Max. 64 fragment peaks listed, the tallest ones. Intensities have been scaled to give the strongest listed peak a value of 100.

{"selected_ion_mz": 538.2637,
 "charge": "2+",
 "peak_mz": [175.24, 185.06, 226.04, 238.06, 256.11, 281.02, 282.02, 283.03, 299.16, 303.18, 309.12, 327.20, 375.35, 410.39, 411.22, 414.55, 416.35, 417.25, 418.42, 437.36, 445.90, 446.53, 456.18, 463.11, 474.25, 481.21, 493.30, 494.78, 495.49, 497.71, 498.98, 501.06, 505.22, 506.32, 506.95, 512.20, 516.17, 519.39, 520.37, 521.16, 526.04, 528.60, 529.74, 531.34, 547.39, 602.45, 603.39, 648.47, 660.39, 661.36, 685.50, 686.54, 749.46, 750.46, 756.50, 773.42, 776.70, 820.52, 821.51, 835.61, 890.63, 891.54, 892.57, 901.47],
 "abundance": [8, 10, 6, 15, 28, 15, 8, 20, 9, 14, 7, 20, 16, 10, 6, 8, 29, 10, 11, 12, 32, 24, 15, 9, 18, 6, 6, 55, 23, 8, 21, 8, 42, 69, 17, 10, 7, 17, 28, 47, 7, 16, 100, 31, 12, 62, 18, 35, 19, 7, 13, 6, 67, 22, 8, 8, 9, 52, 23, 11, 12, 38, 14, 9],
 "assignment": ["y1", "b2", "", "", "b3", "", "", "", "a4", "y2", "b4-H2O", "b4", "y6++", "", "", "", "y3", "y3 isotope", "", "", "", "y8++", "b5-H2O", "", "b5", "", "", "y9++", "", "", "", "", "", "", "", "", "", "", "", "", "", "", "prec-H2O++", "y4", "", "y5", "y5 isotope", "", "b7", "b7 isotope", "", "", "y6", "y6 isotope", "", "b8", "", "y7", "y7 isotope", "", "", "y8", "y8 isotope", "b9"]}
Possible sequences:
- SPAAM[+15.9949]ADLQR (prob. 0.99)
Modified residues: oxidation on M5; Calculated monoisotopic mass: 1074.5128 Da; Intensity explained: 55%; Bonds covered: 9 of 9; Protein's organism: Mus musculus; Termini: one end was not made by the enzyme

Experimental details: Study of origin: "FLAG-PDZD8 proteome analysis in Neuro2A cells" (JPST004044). The material is from Mus musculus. Conditions of this sample: strain: Neuro2A; material: cells; extract: FLAG immunoprecipitate. The protease used was trypsin. The measurements were made on LTQ Orbitrap. Fragments were measured at unit resolution, so match them within 0.5 m/z.